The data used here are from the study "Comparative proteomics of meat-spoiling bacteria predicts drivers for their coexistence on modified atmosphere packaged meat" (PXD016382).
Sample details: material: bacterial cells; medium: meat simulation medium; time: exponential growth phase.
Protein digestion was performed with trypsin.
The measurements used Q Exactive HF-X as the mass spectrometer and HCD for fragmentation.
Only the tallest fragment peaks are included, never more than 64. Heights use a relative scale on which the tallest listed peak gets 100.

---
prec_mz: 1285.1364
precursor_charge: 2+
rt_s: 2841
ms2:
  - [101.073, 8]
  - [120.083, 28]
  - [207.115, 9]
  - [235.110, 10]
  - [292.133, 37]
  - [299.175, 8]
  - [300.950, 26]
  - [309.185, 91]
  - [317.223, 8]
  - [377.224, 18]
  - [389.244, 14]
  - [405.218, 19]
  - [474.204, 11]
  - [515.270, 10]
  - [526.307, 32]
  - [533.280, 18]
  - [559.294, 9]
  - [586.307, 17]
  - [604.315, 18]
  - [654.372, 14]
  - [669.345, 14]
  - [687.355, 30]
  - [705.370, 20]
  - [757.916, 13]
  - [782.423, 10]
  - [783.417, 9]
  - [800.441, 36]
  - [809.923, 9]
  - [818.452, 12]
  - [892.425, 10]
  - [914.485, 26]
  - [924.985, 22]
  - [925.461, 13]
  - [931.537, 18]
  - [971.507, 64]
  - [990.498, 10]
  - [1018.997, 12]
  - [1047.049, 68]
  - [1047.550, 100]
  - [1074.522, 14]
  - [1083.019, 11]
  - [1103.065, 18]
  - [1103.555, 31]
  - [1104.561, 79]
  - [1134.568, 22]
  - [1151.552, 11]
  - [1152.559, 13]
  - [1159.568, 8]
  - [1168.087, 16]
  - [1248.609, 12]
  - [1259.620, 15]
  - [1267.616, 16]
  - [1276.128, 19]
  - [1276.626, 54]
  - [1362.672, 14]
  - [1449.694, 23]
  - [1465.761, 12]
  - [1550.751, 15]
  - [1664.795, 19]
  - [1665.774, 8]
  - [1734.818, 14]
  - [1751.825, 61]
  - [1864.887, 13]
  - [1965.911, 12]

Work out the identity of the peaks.
389.244 (y3 +IEK), 526.307 (y4 +H), 654.372 (y5 +Q), 914.485 (y7 +PY), 971.507 (y8 +G), 1134.568 (y9 +Y), 1248.609 (y10 +N), 1362.672 (y11 +N), 1449.694 (y12 +S), 1550.751 (y13 +T), 1664.795 (y14 +N), 1751.825 (y15 +S), 1864.887 (y16 +I), 1018.997 (y18^2 +AT), 1083.019 (y19^2 +Q), 1168.087 (y21^2 +GL), 235.110 (b2 +SF), 292.133 (b3 +G), 405.218 (b4 +L), 533.280 (b5 +Q), 604.315 (b6 +A), 705.370 (b7 +T), 818.452 (b8 +I), 1074.522 (y19-NH3^2), 1159.568 (y21-NH3^2), 515.270 (b5-H2O), 586.307 (b6-H2O), 687.355 (b7-H2O), 800.441 (b8-H2O), 1103.555 (b11-NH3), 1734.818 (b17-H2O), 207.115 (a2), 377.224 (a4), 1276.128 (prec-H2O^2), 1276.626 (prec-NH3^2), 299.175 (internal-GLQ), 101.073 (imm. Q), 120.083 (imm. F)

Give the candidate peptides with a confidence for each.
SFGLQATISNTSNNYGPYQHIEK
Posterior probability: 0.99

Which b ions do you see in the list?
b2, b3, b4, b5, b6, b7 and b8.

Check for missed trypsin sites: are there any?
Count: 0.